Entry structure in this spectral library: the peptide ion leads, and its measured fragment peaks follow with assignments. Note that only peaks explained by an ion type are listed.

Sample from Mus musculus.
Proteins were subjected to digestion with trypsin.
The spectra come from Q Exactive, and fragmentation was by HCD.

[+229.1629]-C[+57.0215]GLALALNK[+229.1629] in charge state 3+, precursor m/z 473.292
#1 '157.133': 0.141 int LA-CO
#2 '185.128': 0.065 int LA
#3 '230.170': 0.812 cleaved tag
#4 '362.205': 0.023 a1
#5 '376.275': 0.602 y1
#6 '390.199': 0.063 b1
#7 '447.221': 0.196 b2
#8 '490.318': 0.707 y2
#9 '532.311': 0.142 a3
#10 '560.305': 0.499 b3
#11 '586.376': 0.025 y3-NH3
#12 '603.348': 0.096 a4
#13 '603.402': 0.240 y3
#14 '631.343': 1.000 b4
#15 '657.410': 0.023 y4-NH3
#16 '674.438': 0.127 y4
#17 '716.432': 0.058 a5
#18 '744.426': 0.345 b5
#19 '815.463': 0.175 b6
Confidence in the match: 0.99

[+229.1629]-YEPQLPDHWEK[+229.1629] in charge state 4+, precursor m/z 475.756
#1 '101.071': 0.074 imm(Q)
#2 '102.055': 0.124 imm(E)
#3 '110.071': 1.000 imm(H)
#4 '136.075': 0.042 imm(Y)
#5 '159.091': 0.156 imm(W)
#6 '213.087': 0.047 int PD
#7 '225.098': 0.071 int DH-CO
#8 '226.118': 0.188 int PQ
#9 '230.170': 0.573 cleaved tag
#10 '253.093': 0.226 int DH
#11 '296.150': 0.094 int HW-CO
#12 '324.145': 0.091 int HW
#13 '350.145': 0.223 int PDH
#14 '365.238': 0.149 a1
#15 '376.275': 0.461 y1
#16 '393.233': 0.455 b1
#17 '414.731': 0.312 y4^2+
#18 '472.245': 0.062 y5^2+
#19 '487.307': 0.070 y2-H2O
#20 '494.280': 0.212 a2
#21 '504.265': 0.164 b2-H2O
#22 '505.318': 0.569 y2
#23 '511.766': 0.080 y6-H2O^2+
#24 '520.771': 0.170 y6^2+
#25 '522.276': 0.923 b2
#26 '577.312': 0.060 y7^2+
#27 '619.328': 0.106 b3
#28 '691.397': 0.605 y3
#29 '719.391': 0.117 a4
#30 '729.376': 0.046 b4-H2O
#31 '747.386': 0.257 b4
#32 '828.456': 0.064 y4
#33 '943.481': 0.037 y5
Confidence in the match: 0.99

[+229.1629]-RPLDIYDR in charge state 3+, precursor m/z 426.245
#1 '112.087': 0.230 imm(R-NH3)
#2 '136.076': 0.567 imm(Y)
#3 '158.092': 0.138 y1-NH3
#4 '175.119': 1.000 y1
#5 '183.149': 0.080 int PL-CO
#6 '193.639': 0.076 b1^2+
#7 '201.123': 0.088 int LD-CO
#8 '211.144': 0.025 int PL
#9 '229.118': 0.028 int LD
#10 '230.170': 0.105 cleaved tag
#11 '233.652': 0.091 b2-NH3^2+
#12 '251.102': 0.026 int YD-CO
#13 '273.119': 0.105 y2-NH3
#14 '279.097': 0.051 int YD
#15 '290.145': 0.110 y2
#16 '326.171': 0.111 int PLD
#17 '356.221': 0.704 b4^2+
#18 '386.270': 0.025 b1
#19 '412.762': 0.058 b5^2+
#20 '436.182': 0.078 y3-NH3
#21 '453.208': 0.275 y3
#22 '466.297': 0.059 b2-NH3
#23 '494.294': 0.033 b6^2+
#24 '494.797': 0.035 b6^2+ 13C
#25 '551.809': 0.087 b7^2+
#26 '552.310': 0.095 b7^2+ 13C
#27 '566.292': 0.298 y4
#28 '579.381': 0.072 b3-NH3
#29 '681.319': 0.170 y5
#30 '694.407': 0.195 b4-NH3
#31 '711.434': 0.064 b4
#32 '891.454': 0.079 y7
Confidence in the match: 0.99